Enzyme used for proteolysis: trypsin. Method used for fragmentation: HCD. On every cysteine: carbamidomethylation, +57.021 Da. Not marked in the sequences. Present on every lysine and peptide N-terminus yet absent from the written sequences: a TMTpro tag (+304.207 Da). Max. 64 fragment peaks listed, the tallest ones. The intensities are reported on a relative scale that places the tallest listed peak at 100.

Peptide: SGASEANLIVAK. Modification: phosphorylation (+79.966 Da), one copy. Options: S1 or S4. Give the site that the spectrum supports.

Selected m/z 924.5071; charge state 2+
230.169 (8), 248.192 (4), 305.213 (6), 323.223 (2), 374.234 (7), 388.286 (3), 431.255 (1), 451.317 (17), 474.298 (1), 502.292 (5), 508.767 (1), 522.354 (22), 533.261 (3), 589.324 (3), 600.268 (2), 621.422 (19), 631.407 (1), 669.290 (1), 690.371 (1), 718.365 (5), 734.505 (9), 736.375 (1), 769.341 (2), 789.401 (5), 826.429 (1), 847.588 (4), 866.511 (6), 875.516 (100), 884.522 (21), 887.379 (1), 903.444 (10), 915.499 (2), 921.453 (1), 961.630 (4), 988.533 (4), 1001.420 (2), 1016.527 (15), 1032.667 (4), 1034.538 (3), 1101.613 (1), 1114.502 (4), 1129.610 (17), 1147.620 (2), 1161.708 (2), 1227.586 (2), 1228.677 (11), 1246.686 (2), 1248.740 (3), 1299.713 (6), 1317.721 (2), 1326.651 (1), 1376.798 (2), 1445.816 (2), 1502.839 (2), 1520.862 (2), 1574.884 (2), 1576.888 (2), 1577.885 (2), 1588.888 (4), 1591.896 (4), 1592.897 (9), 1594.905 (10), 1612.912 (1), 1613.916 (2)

S1 is the site: S(+79.97)GASEANLIVAK. The assignment to S1 agrees with b3+ at 600.268, y9+ at 1248.740 and y11+ at 1376.798, while the assignment to S4 does not.

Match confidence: high, 99%
Explained peaks: 305.213 [intact tag] | 431.255 [b2-H3PO4+] | 451.317 [y1+] | 502.292 [b3-H3PO4+] | 522.354 [y2+] | 589.324 [b4-H3PO4+] | 600.268 [b3+] | 621.422 [y3+] | 669.290 [b4-H2O+] | 718.365 [b5-H3PO4+] | 734.505 [y4+] | 789.401 [b6-H3PO4+] | 847.588 [y5+] | 875.516 [precursor-H3PO4++] | 887.379 [b6+] | 903.444 [b7-H3PO4+] | 915.499 [precursor-H2O++] | 961.630 [y6+] | 1001.420 [b7+] | 1016.527 [b8-H3PO4+] | 1032.667 [y7+] | 1114.502 [b8+] | 1129.610 [b9-H3PO4+] | 1161.708 [y8+] | 1227.586 [b9+] | 1228.677 [b10-H3PO4+] | 1248.740 [y9+] | 1299.713 [b11-H3PO4+] | 1326.651 [b10+] | 1376.798 [y11+]